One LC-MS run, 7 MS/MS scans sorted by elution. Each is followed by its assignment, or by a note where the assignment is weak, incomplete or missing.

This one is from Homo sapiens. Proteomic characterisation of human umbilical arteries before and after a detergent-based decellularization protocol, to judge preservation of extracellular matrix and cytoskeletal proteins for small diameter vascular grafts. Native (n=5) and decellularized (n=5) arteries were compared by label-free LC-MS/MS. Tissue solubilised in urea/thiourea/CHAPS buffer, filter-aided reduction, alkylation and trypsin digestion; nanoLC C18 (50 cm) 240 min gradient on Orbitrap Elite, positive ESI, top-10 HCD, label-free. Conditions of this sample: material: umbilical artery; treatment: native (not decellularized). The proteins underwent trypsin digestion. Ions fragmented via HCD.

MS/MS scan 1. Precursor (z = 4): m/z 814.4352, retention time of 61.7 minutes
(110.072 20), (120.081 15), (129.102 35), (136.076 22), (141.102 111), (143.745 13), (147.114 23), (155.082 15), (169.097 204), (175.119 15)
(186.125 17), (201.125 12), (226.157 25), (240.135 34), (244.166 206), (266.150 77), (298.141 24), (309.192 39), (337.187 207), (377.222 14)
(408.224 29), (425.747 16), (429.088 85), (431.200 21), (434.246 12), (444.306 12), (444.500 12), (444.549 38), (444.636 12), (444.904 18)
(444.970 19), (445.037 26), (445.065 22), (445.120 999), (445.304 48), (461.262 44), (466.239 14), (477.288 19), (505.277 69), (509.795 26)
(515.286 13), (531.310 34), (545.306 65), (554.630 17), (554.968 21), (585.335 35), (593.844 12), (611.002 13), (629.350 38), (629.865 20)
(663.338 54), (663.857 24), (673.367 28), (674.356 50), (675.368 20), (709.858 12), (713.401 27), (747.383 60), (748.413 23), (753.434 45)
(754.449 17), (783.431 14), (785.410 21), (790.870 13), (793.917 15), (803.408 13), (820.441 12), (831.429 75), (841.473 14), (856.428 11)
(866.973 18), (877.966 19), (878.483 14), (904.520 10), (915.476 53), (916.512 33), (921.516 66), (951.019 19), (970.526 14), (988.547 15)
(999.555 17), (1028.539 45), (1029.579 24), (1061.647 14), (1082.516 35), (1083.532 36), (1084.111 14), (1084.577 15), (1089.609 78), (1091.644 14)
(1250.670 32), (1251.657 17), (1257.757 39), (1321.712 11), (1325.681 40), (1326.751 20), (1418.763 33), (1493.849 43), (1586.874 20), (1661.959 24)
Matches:
1) K[Carbamidomethyl]EAAKPAPAPAPAPAPAPAPAPEAPKEPAFDPK (0.50)
2) [Carbamidomethyl]-KEAAKPAPAPAPAPAPAPAPAPEAPKEPAFDPK (0.20)
3) KEAAK[Carbamidomethyl]PAPAPAPAPAPAPAPAPEAPKEPAFDPK (0.10)
Localization is not certain.
Fragment ions for the leading candidate:
- imm. F, 120.081
- y1-H2O+, 129.102
- y1+, 147.114
- y2-H2O+, 226.157
- int APA, 240.135
- y2+, 244.166
- int PAP, 266.150
- b2-NH3+, 298.141
- int PAPA, 337.187
- b7++, 377.222
- b8++, 425.747
- b9++, 461.262
- y8++, 466.239
- int PAPAPA, 505.277
- b10++, 509.795
- b11++, 545.306
- y16+++, 554.630
- y16+++ isotope, 554.968
- b5+, 585.335
- b12++, 593.844
- b13++, 629.350
- y12++, 663.338
- y6+, 674.356
- b15++, 713.401
- y14++, 747.383
- b7+, 753.434
- y7+, 803.408
- y16++, 831.429
- y18++, 915.476
- b9+, 921.516
- y9+, 1028.539
- b11+, 1089.609
- y26++, 1251.657
- y12+, 1325.681

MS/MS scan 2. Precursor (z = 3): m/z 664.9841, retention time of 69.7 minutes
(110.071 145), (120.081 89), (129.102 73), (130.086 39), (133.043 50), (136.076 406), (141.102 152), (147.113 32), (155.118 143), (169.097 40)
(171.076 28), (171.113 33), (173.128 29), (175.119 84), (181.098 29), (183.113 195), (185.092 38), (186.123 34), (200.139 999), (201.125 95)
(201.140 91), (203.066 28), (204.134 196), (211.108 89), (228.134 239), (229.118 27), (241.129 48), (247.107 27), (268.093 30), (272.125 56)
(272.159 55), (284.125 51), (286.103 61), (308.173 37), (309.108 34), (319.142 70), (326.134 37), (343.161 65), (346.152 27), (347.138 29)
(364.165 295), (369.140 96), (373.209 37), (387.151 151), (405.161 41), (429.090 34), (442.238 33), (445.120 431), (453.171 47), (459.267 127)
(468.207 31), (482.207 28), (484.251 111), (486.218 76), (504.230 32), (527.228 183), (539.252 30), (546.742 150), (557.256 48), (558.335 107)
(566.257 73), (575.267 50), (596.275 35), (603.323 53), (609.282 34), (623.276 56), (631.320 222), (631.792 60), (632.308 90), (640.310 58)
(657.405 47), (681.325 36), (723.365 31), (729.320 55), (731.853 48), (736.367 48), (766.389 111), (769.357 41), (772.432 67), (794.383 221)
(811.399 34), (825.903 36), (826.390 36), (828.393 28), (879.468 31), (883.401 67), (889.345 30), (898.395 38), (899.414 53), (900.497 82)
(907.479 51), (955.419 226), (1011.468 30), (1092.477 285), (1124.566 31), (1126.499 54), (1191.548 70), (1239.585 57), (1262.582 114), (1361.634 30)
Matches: not identified

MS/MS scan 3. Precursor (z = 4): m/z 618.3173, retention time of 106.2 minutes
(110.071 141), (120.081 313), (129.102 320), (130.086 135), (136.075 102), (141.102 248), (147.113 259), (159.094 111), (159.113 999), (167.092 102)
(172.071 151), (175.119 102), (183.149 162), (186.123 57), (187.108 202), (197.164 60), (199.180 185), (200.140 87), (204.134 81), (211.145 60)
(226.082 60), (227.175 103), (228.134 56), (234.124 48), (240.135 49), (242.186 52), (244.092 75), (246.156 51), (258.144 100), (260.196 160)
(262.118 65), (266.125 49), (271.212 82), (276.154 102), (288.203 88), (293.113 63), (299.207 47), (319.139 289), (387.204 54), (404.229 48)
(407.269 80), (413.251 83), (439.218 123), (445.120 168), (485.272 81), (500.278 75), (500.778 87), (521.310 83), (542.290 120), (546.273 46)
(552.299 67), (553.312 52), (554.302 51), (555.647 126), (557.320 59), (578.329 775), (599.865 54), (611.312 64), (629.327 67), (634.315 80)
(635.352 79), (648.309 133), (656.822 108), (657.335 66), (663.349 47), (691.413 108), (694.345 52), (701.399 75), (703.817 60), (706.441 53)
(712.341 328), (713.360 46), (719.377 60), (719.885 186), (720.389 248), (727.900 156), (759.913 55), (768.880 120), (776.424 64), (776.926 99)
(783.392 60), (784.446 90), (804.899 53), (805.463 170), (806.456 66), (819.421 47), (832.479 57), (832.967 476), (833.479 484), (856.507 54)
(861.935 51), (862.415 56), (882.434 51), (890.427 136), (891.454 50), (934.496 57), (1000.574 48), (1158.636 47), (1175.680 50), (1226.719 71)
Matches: no reliable match

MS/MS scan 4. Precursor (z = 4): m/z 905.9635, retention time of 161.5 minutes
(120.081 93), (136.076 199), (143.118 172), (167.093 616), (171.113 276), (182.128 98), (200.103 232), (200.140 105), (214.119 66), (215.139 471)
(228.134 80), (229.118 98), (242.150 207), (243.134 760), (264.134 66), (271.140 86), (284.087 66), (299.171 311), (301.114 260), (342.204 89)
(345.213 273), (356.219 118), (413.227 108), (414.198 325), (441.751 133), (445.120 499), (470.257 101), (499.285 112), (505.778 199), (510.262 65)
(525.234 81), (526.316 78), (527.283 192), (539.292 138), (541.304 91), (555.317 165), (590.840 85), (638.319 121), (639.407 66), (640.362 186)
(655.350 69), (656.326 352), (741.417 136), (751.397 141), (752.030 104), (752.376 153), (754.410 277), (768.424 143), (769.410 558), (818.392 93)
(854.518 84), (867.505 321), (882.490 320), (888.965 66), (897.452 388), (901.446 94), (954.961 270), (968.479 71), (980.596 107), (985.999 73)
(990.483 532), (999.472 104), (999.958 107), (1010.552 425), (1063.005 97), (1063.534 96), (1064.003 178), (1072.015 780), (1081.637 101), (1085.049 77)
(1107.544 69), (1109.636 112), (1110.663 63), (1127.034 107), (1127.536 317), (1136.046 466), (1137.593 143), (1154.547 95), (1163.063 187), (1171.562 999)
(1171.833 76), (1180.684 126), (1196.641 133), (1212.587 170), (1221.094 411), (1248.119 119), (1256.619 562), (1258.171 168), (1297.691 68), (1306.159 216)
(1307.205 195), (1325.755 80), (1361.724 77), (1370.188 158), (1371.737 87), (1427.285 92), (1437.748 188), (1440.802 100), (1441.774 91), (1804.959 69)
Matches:
1) LEIGQDLIQVAVAQYADTVRPEFYFNTH[Carbamidomethyl]PTK (0.75)
Fragment ions:
- imm. F, 120.081
- imm. Y, 136.076
- int IG-CO, 143.118
- int IG, 171.113
- int AQ, 200.103
- int QV-CO, 200.140
- y5+++, 214.119
- a2+, 215.139
- int QV, 228.134
- int DL, 229.118
- int IQ, 242.150
- b2+, 243.134
- int IGQ, 299.171
- int GQD, 301.114
- int DLI, 342.204
- y3+, 345.213
- b3+, 356.219
- int IGQD, 414.198
- y4+, 539.292
- b5+, 541.304
- b6-H2O+, 638.319
- b6+, 656.326
- a7+, 741.417
- b7-H2O+, 751.397
- b7-NH3+, 752.376
- b7+, 769.410
- b8+, 882.490
- y14++, 897.452
- y7+, 901.446
- y15++, 954.961
- y16++, 990.483
- b9+, 1010.552
- y17-H2O++, 1063.005
- y17++, 1072.015
- y18-H2O++, 1127.034
- y18-NH3++, 1127.536
- y18++, 1136.046
- y19-NH3++, 1163.063
- y19++, 1171.562
- b22-H2O++, 1196.641
- y20-NH3++, 1212.587
- y20++, 1221.094
- y21++, 1256.619
- y22++, 1306.159
- y23++, 1370.188

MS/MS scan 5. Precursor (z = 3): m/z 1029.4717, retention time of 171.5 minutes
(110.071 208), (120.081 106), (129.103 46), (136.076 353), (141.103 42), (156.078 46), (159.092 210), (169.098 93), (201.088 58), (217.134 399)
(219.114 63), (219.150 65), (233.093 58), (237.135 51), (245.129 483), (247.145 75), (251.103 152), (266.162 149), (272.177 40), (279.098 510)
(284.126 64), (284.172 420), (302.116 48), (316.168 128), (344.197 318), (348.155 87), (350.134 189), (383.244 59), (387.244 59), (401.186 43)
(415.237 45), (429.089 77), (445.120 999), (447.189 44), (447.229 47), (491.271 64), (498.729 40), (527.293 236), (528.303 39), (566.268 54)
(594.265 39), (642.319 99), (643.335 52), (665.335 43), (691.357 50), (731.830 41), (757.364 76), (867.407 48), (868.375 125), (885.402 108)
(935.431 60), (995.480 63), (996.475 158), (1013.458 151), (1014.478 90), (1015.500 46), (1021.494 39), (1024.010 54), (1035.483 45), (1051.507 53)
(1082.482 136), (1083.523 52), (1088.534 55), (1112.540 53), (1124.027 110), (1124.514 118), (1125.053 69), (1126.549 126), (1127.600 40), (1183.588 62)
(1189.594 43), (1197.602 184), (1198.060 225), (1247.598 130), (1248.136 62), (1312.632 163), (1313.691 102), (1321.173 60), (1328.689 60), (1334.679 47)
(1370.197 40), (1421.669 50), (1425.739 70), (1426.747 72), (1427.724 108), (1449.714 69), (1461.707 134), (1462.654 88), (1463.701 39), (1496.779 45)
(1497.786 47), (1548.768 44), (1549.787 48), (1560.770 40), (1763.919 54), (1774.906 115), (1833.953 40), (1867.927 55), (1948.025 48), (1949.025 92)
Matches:
1) YDAPFVFAEVNADVVDWIQQDDGSVHK plus a sodium ion in place of a proton (+21.982 Da), site not determined (0.90)
Fragment ions:
- imm. H, 110.071
- imm. F, 120.081
- y1-H2O+, 129.103
- imm. Y, 136.076
- imm. W, 159.092
- a2+, 251.103
- y2-H2O+, 266.162
- b2+, 279.098
- int DAP, 284.126
- y2+, 284.172
- int APF, 316.168
- int PFV, 344.197
- int FAE, 348.155
- b3+, 350.134
- y3+, 383.244
- int APFV, 415.237
- b4+, 447.189
- y9-NH3++, 498.729
- y5+, 527.293
- b5+, 594.265
- y6+, 642.319
- y8-H2O+, 867.407
- y8-NH3+, 868.375
- y8+, 885.402
- y9+, 1013.458
- y20++, 1124.027
- y10+, 1126.549
- y11+, 1312.632

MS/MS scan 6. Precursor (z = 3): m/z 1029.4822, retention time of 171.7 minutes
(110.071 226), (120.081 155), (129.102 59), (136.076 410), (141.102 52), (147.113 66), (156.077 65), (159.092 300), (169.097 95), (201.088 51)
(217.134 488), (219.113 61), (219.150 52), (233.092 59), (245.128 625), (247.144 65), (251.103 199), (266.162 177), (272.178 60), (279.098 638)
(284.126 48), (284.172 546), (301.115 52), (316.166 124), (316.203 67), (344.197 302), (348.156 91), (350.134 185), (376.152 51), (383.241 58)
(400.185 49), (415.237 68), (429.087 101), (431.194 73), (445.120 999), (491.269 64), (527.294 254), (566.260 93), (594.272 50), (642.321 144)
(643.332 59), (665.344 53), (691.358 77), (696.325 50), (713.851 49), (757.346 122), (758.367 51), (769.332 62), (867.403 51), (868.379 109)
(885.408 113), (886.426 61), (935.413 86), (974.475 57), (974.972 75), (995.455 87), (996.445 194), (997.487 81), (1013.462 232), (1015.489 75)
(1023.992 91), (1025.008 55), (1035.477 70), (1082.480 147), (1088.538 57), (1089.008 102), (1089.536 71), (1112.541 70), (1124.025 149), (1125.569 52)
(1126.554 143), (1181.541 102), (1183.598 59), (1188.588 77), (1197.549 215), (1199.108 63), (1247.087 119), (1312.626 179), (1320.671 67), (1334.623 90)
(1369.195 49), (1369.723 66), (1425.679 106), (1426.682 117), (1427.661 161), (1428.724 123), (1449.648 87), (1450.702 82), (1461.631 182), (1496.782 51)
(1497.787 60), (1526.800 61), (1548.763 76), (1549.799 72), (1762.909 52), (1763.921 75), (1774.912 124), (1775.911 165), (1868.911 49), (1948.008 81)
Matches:
1) YDAPFVFAEVNADVVDWIQQDDGSVHK with a sodium ion in place of a proton (+21.982 Da); the site is not settled (0.90)
Fragment ions:
- imm. H, 110.071
- imm. F, 120.081
- y1-H2O+, 129.102
- imm. Y, 136.076
- int AP-CO, 141.102
- y1+, 147.113
- imm. W, 159.092
- int AP, 169.097
- int AE, 201.088
- int PF-CO, 217.134
- int FA, 219.113
- int FV-CO, 219.150
- int PF, 245.128
- int FV, 247.144
- a2+, 251.103
- y2-H2O+, 266.162
- b2+, 279.098
- int DAP, 284.126
- y2+, 284.172
- int APF, 316.166
- int PFV, 344.197
- int FAE, 348.156
- b3+, 350.134
- y3+, 383.241
- int APFV, 415.237
- int DAPF, 431.194
- int PFVF, 491.269
- y5+, 527.294
- y6+, 642.321
- y7+, 757.346
- y8-H2O+, 867.403
- y8-NH3+, 868.379
- y8+, 885.408
- y9-H2O+, 995.455
- y9-NH3+, 996.445
- y9+, 1013.462
- y20++, 1124.025
- y10+, 1126.554
- y21++, 1197.549
- y22++, 1247.087
- y11+, 1312.626
- y12+, 1427.661
- b13+, 1461.631

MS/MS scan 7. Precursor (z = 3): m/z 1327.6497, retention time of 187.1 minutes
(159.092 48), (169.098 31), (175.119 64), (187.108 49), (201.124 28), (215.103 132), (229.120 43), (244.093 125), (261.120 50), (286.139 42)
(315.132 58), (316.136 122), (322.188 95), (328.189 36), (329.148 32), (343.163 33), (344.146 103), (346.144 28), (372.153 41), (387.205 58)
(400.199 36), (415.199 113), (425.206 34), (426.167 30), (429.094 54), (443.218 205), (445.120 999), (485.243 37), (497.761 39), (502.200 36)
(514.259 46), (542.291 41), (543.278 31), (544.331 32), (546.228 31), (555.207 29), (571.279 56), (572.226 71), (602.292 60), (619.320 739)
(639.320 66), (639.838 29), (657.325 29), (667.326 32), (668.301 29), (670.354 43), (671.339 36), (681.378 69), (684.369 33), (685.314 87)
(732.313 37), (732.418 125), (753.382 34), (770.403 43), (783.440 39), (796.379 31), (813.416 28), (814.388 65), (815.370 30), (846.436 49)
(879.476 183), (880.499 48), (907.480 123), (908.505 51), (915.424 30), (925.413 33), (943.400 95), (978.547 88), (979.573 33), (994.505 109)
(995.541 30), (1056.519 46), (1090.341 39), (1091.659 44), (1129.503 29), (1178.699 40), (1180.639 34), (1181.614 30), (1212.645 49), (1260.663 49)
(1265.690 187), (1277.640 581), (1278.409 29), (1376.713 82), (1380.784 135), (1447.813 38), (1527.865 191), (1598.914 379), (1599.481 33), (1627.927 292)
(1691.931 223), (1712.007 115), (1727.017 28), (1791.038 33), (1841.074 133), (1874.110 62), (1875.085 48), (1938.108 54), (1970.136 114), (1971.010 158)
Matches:
1) VDLDVAGLENWVWAEDMVFVPM[Oxidation]AVPWSPEHQLQR selected as M+1 (0.60)
2) VDLDVAGLENWVWAEDMVFVP[Oxidation]MAVPWSPEHQLQR selected as M+1 (0.20)
3) VDLDVAGLENWVWAEDM[Oxidation]VFVPMAVPWSPEHQLQR selected as M+1 (0.05)
Localization is not certain.
Fragment ions for the leading candidate:
- imm. W, 159.092
- y1+, 175.119
- a2+, 187.108
- b2+, 215.103
- int DVA, 286.139
- int PM[Oxidation]A, 316.136
- b3+, 328.189
- int DVAG, 343.163
- int DLD, 344.146
- int DMV, 346.144
- int NWV, 400.199
- b4-H2O+, 425.206
- b4+, 443.218
- y8++, 497.761
- int WAED, 502.200
- b5+, 542.291
- int WVWA, 543.278
- y4+, 544.331
- y10++, 639.320
- b7+, 670.354
- y5+, 681.378
- b8+, 783.440
- y14++, 846.436
- y7+, 907.480
- y8+, 994.505
- y10+, 1277.640
- y11+, 1376.713